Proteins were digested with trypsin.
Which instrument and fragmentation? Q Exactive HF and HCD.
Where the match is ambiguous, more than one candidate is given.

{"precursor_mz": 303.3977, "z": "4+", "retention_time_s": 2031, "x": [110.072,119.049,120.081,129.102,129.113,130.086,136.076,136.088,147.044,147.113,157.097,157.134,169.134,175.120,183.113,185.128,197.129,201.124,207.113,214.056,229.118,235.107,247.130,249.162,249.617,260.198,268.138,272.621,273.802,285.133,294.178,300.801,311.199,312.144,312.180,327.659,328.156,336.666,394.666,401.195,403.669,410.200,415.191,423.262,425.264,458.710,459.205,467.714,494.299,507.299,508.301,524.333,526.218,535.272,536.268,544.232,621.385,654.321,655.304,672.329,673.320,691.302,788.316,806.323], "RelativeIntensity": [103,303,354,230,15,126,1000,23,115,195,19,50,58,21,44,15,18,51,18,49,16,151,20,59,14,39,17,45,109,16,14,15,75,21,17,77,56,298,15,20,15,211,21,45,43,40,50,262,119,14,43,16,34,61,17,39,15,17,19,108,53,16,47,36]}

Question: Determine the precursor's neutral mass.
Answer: (m/z − 1.00728) × 4 = 1209.562 Da.

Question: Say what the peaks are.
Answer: 147.113 = y1, 535.272 = y4, 268.138 = y4(2+), 672.329 = y5, 336.666 = y5(2+), 410.200 = y6(2+), 273.802 = y6(3+), 467.714 = y7(2+), 312.144 = y7(3+), 129.102 = y1-H2O, 130.086 = y1-NH3, 655.304 = y5-NH3, 327.659 = y5-H2O(2+), 328.156 = y5-NH3(2+), 401.195 = y6-H2O(2+), 458.710 = y7-H2O(2+), 459.205 = b7-H2O(2+), 249.162 = a2, 201.124 = int. LD-CO, 229.118 = int. LD, 285.133 = int. FH, 526.218 = int. HRCE, 110.072 = imm. H, 120.081 = imm. F, 129.113 = imm. R, 136.076 = imm. Y

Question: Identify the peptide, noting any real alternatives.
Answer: YLDFHRCEK - high, 99%

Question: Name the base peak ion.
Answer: m/z 136.076 is imm. Y: the immonium ion of tyrosine.

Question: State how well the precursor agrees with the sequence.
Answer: Since the calculated m/z is 303.3973, the error works out to +1.3 ppm.